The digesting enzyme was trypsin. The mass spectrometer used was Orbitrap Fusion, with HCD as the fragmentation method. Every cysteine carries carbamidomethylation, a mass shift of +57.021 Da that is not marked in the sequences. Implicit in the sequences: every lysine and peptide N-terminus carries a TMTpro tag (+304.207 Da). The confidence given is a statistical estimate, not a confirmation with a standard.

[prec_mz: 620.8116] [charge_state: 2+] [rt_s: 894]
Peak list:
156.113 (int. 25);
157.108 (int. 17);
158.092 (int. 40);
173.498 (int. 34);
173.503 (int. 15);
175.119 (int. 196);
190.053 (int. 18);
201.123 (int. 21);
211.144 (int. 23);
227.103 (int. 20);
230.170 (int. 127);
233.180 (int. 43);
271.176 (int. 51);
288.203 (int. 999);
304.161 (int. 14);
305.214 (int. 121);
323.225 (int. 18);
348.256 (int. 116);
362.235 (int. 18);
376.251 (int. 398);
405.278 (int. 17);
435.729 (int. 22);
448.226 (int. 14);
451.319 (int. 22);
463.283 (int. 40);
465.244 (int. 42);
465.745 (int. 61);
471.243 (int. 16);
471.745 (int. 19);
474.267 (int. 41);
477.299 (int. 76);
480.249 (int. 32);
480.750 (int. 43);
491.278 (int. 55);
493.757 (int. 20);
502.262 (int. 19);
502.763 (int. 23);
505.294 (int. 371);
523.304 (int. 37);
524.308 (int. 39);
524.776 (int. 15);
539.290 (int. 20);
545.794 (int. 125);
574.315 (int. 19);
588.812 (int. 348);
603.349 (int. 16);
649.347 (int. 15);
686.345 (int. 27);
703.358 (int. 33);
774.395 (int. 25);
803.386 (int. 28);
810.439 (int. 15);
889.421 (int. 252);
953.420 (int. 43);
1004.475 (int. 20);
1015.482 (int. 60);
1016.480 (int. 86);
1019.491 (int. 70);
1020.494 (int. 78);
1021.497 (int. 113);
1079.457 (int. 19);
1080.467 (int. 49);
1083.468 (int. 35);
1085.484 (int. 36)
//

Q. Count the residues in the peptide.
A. Residues: 8.

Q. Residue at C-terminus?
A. R, that is, arginine.

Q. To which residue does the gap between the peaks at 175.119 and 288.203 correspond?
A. gap=113.084; residue=leucine or isoleucine (L/I); residue mass=113.084

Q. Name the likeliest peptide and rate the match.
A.
1. GEM[+15.9949]EADIR	98%

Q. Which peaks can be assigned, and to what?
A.
  157.108 y1-H2O
  158.092 y1-NH3
  175.119 y1
  271.176 y2-NH3
  288.203 y2
  305.214 cleaved tag
  362.235 b1
  463.283 a2
  474.267 y4
  491.278 b2
  574.315 b3-CH4SO
  588.812 p-CH4SO^2
  686.345 y6-CH4SO
  703.358 b4-CH4SO
  774.395 b5-CH4SO
  889.421 b6-CH4SO
  953.420 b6

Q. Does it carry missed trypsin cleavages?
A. Zero missed sites.

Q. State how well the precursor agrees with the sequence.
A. Error -0.3 ppm vs. calculated m/z 620.8118.